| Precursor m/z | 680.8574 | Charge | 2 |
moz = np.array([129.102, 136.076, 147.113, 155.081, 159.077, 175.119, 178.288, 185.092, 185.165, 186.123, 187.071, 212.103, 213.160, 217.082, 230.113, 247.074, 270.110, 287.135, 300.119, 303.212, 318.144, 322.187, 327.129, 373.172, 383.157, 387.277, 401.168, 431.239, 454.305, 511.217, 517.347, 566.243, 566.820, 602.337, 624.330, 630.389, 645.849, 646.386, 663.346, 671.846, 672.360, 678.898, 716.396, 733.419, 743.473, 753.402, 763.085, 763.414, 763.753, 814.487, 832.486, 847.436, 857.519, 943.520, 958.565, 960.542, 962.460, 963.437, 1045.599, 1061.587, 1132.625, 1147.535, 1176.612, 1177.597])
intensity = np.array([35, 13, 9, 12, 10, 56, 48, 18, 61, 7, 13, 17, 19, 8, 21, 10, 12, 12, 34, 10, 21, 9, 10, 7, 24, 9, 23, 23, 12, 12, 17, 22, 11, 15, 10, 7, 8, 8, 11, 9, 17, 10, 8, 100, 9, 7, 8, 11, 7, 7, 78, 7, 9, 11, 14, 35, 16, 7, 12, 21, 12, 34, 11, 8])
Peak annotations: y1 175.12; y2 303.21; y4 517.35; y5 646.39; y6 733.42; y7 832.49; y8 960.54; y9 1061.59; y10 1176.61; y11^2 624.33; b2 185.09; b3 300.12; b4 401.17; y6-NH3 716.40; y7-H2O 814.49; y8-NH3 943.52; b4-H2O 383.16; b5-H2O 511.22; a4 373.17; precursor-H2O^2 671.85; internal AD-CO 159.08; internal AD 187.07; internal TQ-H2O 212.10; internal DT 217.08; internal TQ 230.11
Candidate: (ac)-AADTQVSETLKR
Estimated confidence: very strong
Could also be: none found
Molecular formula: C56H97N17O22 | Precursor error: +0.6 ppm | Cleavages seen: 10 of 11 | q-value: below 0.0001

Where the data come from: Sample from Mus musculus. Adult mouse testis lysate in nondenaturing buffer; IP with anti-SMG6, anti-SMG7 or rabbit IgG on Dynabeads Protein G; washed; nanoLC (C18, 30 min gradient) Orbitrap MS with HCD data-dependent acquisition. Enzymatic digestion was performed using trypsin. Peptides were fragmented with HCD and the spectra were recorded on LTQ Orbitrap Elite.